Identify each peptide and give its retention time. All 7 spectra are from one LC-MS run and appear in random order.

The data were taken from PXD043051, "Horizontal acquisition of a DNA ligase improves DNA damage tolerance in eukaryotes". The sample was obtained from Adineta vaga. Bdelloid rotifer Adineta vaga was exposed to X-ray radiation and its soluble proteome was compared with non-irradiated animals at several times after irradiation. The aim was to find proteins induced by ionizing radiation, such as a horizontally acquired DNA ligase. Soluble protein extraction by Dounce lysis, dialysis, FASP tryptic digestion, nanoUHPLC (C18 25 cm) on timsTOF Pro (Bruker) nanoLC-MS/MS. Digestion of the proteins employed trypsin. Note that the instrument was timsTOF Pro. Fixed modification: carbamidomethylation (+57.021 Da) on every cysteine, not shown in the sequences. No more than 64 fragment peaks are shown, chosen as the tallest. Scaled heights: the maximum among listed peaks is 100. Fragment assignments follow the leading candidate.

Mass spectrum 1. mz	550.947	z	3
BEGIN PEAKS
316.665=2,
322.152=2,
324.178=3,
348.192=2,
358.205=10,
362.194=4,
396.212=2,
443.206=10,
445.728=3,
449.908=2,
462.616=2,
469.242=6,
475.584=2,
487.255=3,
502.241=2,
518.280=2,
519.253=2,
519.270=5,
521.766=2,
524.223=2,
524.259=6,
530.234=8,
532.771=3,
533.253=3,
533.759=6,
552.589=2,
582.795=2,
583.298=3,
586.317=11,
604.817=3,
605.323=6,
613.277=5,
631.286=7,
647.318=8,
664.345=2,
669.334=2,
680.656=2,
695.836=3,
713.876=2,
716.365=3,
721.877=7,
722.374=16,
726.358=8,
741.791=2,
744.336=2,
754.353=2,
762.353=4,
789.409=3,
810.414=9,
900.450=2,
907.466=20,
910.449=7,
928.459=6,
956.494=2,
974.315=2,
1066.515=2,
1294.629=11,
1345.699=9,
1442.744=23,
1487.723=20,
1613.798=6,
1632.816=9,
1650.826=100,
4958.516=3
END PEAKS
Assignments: 322.152 -> int. PHS; 358.205 -> y3; 362.194 -> y6++; 443.206 -> b4; 445.728 -> y8-NH3++; 469.242 -> y4-H2O; 487.255 -> y4; 502.241 -> a5; 524.259 -> b10-H2O++; 530.234 -> b5; 533.253 -> b10++; 582.795 -> b11++; 586.317 -> y5; 604.817 -> y11++; 613.277 -> b6-H2O; 631.286 -> b6; 647.318 -> b12++; 664.345 -> y12-H2O++; 695.836 -> b13++; 721.877 -> y13++; 726.358 -> b7-H2O; 810.414 -> y7; 907.466 -> y8; 910.449 -> b9-H2O; 928.459 -> b9; 1345.699 -> y12; 1442.744 -> y13; 1650.826 -> prec
Proposed peptide: [-17.0265]-QPPHSTLPSHVEPNK
Estimated confidence: confident
RT: 12.6 min

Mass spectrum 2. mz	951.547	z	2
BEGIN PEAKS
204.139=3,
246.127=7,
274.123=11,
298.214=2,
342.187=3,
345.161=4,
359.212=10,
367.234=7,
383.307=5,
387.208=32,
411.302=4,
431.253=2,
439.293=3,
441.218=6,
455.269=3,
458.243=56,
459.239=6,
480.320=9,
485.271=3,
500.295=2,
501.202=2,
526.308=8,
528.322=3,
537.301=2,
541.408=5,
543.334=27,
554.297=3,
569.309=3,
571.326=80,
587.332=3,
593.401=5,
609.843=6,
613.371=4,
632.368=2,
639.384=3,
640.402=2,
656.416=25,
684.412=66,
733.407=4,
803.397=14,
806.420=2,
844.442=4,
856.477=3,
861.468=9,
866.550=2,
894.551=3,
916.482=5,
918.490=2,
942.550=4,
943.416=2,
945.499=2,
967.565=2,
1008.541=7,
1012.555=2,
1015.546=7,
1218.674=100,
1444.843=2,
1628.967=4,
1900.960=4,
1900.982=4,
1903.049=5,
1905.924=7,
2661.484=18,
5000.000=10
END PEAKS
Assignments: 246.127 -> a2; 274.123 -> b2; 298.214 -> int. LLA; 359.212 -> a3; 387.208 -> b3; 458.243 -> b4; 543.334 -> a5; 571.326 -> b5; 609.843 -> y11++; 632.368 -> y6; 656.416 -> a6; 684.412 -> b6; 733.407 -> y7; 844.442 -> y8-NH3; 861.468 -> y8; 866.550 -> a8; 894.551 -> b8; 942.550 -> prec-H2O++; 1008.541 -> y9; 1218.674 -> y11; 1444.843 -> y13; 1628.967 -> y15
Proposed peptide: CLLALIPLFQTTDLVGK
Estimated confidence: confident
RT: 98.1 min

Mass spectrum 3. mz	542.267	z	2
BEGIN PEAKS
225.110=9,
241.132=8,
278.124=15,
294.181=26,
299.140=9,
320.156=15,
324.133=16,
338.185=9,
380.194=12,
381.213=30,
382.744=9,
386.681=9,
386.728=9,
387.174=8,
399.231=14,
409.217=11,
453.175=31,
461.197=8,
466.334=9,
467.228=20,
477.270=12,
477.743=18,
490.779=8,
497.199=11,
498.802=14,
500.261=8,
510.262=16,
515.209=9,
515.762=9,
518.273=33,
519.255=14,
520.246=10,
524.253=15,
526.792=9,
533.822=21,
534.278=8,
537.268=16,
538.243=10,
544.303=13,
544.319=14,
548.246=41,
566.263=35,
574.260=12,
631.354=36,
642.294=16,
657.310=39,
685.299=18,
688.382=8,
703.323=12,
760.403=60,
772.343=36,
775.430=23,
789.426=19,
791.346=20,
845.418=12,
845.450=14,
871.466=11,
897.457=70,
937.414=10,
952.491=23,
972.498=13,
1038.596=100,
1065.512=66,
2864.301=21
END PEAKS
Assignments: 294.181 -> y2; 324.133 -> b3; 338.185 -> int. IHS; 380.194 -> int. HEI; 381.213 -> y3; 453.175 -> b4; 467.228 -> int. EIHS; 477.743 -> y8++; 500.261 -> y4-H2O; 518.273 -> y4; 548.246 -> b5-H2O; 566.263 -> b5; 631.354 -> y5; 685.299 -> b6-H2O; 703.323 -> b6; 760.403 -> y6; 772.343 -> b7-H2O; 897.457 -> y7; 937.414 -> b8
Proposed peptide: EGHEIHSFK
Estimated confidence: confident
RT: 3.2 min

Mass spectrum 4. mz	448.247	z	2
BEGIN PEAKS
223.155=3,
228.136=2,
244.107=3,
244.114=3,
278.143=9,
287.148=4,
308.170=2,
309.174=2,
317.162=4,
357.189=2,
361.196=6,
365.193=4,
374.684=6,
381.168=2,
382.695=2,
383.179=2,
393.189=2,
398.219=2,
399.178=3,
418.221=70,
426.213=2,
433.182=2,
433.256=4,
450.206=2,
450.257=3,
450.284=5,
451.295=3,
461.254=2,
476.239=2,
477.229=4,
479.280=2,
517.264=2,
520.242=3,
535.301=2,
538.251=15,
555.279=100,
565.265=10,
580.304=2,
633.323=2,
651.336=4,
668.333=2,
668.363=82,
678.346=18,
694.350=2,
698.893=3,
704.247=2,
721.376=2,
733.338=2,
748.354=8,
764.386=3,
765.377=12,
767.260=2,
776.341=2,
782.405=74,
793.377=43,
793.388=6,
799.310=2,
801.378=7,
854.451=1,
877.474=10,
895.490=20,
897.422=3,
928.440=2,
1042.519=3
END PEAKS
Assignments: 228.136 -> b2; 244.107 -> int. GW; 278.143 -> y4++; 308.170 -> int. LHG; 361.196 -> y2; 365.193 -> int. NLH; 381.168 -> int. HGW; 418.221 -> y3; 461.254 -> b4-NH3; 535.301 -> b5; 538.251 -> y4-NH3; 555.279 -> y4; 651.336 -> y5-NH3; 668.363 -> y5; 721.376 -> b6; 765.377 -> y6-NH3; 782.405 -> y6; 895.490 -> prec
Proposed peptide: LNLHGWR
Estimated confidence: confident
RT: 24.4 min

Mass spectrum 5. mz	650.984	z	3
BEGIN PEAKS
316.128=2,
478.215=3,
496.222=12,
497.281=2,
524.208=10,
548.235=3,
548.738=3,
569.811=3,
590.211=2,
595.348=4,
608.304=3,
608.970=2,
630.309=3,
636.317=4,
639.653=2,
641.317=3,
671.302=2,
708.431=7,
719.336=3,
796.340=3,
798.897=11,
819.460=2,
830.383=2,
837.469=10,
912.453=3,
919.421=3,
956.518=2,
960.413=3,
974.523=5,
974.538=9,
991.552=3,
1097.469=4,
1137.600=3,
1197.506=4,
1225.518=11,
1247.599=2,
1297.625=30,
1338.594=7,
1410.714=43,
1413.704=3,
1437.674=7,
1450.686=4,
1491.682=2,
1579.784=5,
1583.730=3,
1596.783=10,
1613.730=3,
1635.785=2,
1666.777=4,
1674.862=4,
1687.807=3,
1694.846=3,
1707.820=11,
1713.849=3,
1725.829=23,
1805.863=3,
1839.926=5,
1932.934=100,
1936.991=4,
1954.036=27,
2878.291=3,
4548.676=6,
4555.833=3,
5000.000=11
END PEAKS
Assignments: 316.128 -> int. EW; 524.208 -> b4-NH3; 548.738 -> b8-H2O++; 595.348 -> y5; 608.304 -> y14+++; 636.317 -> b5-H2O; 708.431 -> y6; 719.336 -> b11-H2O++; 796.340 -> b6-H2O; 798.897 -> y12++; 819.460 -> y7-H2O; 837.469 -> y7; 956.518 -> y8-H2O; 974.538 -> y8; 1097.469 -> b8-NH3; 1137.600 -> y9; 1225.518 -> b9-H2O; 1297.625 -> y10; 1338.594 -> b10-H2O; 1410.714 -> y11; 1437.674 -> b11-H2O; 1579.784 -> y12-NH3; 1596.783 -> y12; 1707.820 -> y13-H2O; 1725.829 -> y13; 1805.863 -> y14-NH3
Proposed peptide: QPEWLCYHELVFTTK
Estimated confidence: confident
RT: 68.7 min

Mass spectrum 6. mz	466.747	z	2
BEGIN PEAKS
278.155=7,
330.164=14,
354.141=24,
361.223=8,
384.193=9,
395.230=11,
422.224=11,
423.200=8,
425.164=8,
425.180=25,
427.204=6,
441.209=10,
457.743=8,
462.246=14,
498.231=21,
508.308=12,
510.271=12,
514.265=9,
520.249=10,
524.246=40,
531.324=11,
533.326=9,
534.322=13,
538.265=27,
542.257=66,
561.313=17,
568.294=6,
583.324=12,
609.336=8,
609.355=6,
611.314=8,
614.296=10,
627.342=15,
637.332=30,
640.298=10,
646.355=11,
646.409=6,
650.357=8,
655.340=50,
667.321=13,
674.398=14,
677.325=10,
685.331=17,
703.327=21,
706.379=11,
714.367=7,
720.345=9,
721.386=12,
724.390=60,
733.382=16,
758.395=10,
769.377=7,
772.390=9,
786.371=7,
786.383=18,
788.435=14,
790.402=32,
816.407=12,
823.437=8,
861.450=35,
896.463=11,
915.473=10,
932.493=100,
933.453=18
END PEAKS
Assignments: 354.141 -> int. HTD; 395.230 -> y3; 422.224 -> y7-H2O++; 425.180 -> b4; 457.743 -> prec-H2O++; 510.271 -> a5; 520.249 -> b5-H2O; 538.265 -> b5; 667.321 -> b6-H2O; 685.331 -> b6; 706.379 -> y6-H2O; 724.390 -> y6; 786.383 -> b7; 861.450 -> y7; 932.493 -> prec
Proposed peptide: AHTDIFTK
Estimated confidence: confident
RT: 11.3 min

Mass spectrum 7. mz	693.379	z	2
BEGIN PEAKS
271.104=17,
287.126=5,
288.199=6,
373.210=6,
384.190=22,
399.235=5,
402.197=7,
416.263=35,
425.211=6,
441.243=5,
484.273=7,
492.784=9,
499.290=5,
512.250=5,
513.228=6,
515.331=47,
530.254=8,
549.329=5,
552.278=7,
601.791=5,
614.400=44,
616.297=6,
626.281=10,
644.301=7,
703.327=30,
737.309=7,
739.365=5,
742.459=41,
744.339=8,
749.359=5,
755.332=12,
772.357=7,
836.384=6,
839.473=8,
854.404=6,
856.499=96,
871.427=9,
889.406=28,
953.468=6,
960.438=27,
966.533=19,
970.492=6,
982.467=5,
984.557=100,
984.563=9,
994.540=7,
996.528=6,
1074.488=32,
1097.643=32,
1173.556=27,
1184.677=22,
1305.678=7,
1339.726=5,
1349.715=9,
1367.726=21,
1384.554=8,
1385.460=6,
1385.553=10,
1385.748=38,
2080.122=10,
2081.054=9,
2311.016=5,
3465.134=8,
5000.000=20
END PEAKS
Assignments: 271.104 -> b3-H2O; 288.199 -> y2; 384.190 -> b4-H2O; 399.235 -> y3-NH3; 402.197 -> b4; 416.263 -> y3; 441.243 -> int. NQVV; 484.273 -> y8-NH3++; 492.784 -> y8++; 512.250 -> b5-H2O; 513.228 -> b5-NH3; 515.331 -> y4; 530.254 -> b5; 549.329 -> y9++; 614.400 -> y5; 626.281 -> b6-H2O; 644.301 -> b6; 742.459 -> y6; 755.332 -> b7-NH3; 772.357 -> b7; 839.473 -> y7-NH3; 854.404 -> b8-NH3; 856.499 -> y7; 871.427 -> b8; 953.468 -> b9-NH3; 970.492 -> b9; 984.557 -> y8; 1097.643 -> y9; 1184.677 -> y10; 1385.748 -> prec
Proposed peptide: NSSIQNQVVQLR
Estimated confidence: confident
Likely also present: TIVNAWSNEPEK/2 at m/z 694.35, with 373.210 -> y3; 499.290 -> b5; 616.297 -> y5; 703.327 -> y6; 889.406 -> y7; 960.438 -> y8; 1074.488 -> y9; 1173.556 -> y10
RT: 36.6 min